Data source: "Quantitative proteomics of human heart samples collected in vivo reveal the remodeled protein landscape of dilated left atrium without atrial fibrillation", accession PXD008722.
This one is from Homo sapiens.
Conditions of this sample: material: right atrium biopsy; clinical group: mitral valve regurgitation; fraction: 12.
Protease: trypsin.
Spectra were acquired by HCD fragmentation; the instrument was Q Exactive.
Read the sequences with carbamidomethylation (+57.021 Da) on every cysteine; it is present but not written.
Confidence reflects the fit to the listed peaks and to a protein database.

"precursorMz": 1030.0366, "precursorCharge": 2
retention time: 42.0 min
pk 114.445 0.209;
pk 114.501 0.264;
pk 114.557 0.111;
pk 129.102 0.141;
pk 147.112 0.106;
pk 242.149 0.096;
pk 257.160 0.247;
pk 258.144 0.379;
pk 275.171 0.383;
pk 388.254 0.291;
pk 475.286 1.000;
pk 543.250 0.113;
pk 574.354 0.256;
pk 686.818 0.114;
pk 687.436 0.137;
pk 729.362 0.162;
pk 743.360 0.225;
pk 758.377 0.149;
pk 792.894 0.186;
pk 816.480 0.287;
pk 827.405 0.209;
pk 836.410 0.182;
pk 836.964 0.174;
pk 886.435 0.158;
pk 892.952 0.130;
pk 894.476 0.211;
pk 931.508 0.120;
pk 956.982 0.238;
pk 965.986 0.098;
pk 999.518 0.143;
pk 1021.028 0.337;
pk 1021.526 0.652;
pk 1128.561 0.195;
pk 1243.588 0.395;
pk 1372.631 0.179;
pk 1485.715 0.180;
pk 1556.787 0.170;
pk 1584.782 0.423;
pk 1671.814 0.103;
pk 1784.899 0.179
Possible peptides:
- AAEDRSKQLEDELVSLQK (99%)
PTMs: none
Formula: C86H147N25O33
Error: -0.3 ppm
Intensity explained: 91%
Cleavages seen: 14 of 17
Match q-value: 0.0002
Observed mass: 2058.059 Da
Fragment ions: y1-H2O = 129.102; y1 = 147.112; int. QL = 242.149; y2-H2O = 257.160; y2-NH3 = 258.144; y2 = 275.171; y3 = 388.254; y4 = 475.286; b5 = 543.250; y5 = 574.354; b12(2+) = 686.818; y6 = 687.436; b13(2+) = 743.360; b7 = 758.377; b14(2+) = 792.894; y7 = 816.480; b15-H2O(2+) = 827.405; b15(2+) = 836.410; y14(2+) = 836.964; b8 = 886.435; b16(2+) = 892.952; y15(2+) = 894.476; y8 = 931.508; b17(2+) = 956.982; b9 = 999.518; prec-H2O(2+) = 1021.028; prec-NH3(2+) = 1021.526; b10 = 1128.561; b11 = 1243.588; b12 = 1372.631; b13 = 1485.715; a14 = 1556.787; b14 = 1584.782; b15 = 1671.814; b16 = 1784.899